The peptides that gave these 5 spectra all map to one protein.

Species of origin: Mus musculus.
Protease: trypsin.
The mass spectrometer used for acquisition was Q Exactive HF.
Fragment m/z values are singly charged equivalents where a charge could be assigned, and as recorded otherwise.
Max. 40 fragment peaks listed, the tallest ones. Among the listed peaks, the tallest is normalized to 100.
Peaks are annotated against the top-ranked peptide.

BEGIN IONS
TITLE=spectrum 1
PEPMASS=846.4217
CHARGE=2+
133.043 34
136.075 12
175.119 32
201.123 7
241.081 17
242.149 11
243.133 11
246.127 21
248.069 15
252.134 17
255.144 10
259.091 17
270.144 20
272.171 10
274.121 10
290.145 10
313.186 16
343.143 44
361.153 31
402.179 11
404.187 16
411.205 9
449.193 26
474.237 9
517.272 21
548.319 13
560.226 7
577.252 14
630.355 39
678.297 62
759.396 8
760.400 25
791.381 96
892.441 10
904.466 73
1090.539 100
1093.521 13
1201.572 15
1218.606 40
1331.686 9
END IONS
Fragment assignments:
175.119,y1 +R
449.193,y4 +GGC[+57.0215]
577.252,y5 +Q
678.297,y6 +T
791.381,y7 +L
904.466,y8 +L
1090.539,y9 +W
1218.606,y10 +Q
1331.686,y11 +L
201.123,b2 +LS
361.153,b3 +C[+57.0215]
474.237,b4 +L
560.226,y5-NH3
1201.572,y10-NH3
343.143,b3-H2O
242.149,LQ internal
246.127,C[+57.0215]L-CO internal
248.069,SC[+57.0215] internal
274.121,C[+57.0215]L internal
402.179,C[+57.0215]LQ internal
133.043,immonium C(cam)
ID: LSC[+57.0215]LQWLLTQGGC[+57.0215]R - secure

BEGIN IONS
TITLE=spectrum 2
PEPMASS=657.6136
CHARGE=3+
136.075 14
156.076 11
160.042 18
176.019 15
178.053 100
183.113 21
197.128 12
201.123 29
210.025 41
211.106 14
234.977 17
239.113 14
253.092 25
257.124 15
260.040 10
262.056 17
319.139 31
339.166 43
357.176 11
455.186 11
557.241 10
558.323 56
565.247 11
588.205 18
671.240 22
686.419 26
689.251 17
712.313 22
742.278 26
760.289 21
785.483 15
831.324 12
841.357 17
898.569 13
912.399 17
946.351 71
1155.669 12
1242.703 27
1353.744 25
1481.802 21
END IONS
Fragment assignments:
156.076,y1 +H
257.124,y2 +T
565.247,y5 +NGH
712.313,y6 +F
841.357,y7 +E
912.399,y8 +A
253.092,b2 +DH
588.205,b5 +DGY
689.251,b6 +T
760.289,b7 +A
831.324,b8 +A
946.351,b9 +D
239.113,y2-H2O
671.240,b6-H2O
742.278,b7-H2O
319.139,FNG internal
136.075,immonium Y
ID: DHDGYTAADLAEFNGHTH - secure

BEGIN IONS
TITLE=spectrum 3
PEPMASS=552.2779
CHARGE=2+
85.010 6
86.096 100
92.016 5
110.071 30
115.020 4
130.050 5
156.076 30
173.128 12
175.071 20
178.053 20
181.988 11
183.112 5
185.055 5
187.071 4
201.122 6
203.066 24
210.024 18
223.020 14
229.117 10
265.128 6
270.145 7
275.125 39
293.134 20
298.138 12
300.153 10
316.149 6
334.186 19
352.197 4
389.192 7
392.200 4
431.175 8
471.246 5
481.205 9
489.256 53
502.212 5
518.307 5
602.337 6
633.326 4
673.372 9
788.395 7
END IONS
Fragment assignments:
156.076,y1 +H
293.134,y2 +H
392.200,y3 +V
489.256,y4 +P
602.337,y5 +L
673.372,y6 +A
788.395,y7 +D
203.066,b2 +DS
316.149,b3 +L
431.175,b4 +D
502.212,b5 +A
275.125,y2-H2O
471.246,y4-H2O
185.055,b2-H2O
298.138,b3-H2O
175.071,a2
173.128,SL-CO internal
183.112,SL-H2O internal
187.071,DA internal
201.122,SL internal
229.117,LD internal
300.153,LDA internal
334.186,PVH internal
86.096,immonium L/I
110.071,immonium H
ID: DSLDALPVHH - secure

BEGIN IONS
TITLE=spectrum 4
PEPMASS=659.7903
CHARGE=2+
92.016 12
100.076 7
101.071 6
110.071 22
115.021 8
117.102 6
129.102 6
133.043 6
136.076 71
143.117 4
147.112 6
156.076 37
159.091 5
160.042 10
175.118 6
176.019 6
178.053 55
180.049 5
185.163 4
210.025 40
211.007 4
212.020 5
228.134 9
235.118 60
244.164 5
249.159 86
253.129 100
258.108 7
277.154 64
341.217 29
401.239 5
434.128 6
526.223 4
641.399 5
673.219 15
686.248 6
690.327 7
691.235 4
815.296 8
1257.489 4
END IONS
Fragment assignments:
156.076,y1 +H
253.129,y2 +P
526.223,y5 +SAD
686.248,y6 +C[+57.0215]
815.296,y7 +E
277.154,b2 +YL
235.118,y2-H2O
249.159,a2
228.134,VQ internal
258.108,QE internal
341.217,LVQ internal
101.071,immonium Q
110.071,immonium H
133.043,immonium C(cam)
136.076,immonium Y
ID: YLVQEC[+57.0215]SADPH - secure

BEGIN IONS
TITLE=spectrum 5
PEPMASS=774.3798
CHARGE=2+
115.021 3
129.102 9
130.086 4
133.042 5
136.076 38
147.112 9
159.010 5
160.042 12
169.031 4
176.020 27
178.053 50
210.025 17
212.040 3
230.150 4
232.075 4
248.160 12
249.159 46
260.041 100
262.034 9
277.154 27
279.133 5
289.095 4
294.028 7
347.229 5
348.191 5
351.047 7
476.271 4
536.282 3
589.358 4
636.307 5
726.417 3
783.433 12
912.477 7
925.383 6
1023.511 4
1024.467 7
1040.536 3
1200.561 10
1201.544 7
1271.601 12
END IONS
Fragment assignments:
147.112,y1 +K
248.160,y2 +T
347.229,y3 +V
476.271,y4 +E
589.358,y5 +L
726.417,y6 +H
783.433,y7 +G
912.477,y8 +E
1040.536,y9 +Q
1200.561,y10 +C[+57.0215]
1271.601,y11 +A
636.307,y11^2+
277.154,b2 +YL
348.191,b3 +A
1201.544,b10
129.102,y1-H2O
130.086,y1-NH3
230.150,y2-H2O
1023.511,y9-NH3
249.159,a2
232.075,AC[+57.0215] internal
289.095,C[+57.0215]Q internal
133.042,immonium C(cam)
136.076,immonium Y
ID: YLAC[+57.0215]QEGHLEVTK - secure

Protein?
Espin (Espn, Q9ET47).

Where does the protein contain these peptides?
DSLDALPVHH (33-42), LSCLQWLLTQGGCR (83-96), YLACQEGHLEVTK (177-189), YLVQECSADPH (190-200), DHDGYTAADLAEFNGHTH (302-319).

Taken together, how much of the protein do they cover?
They cover 66 of 871 residues (8%).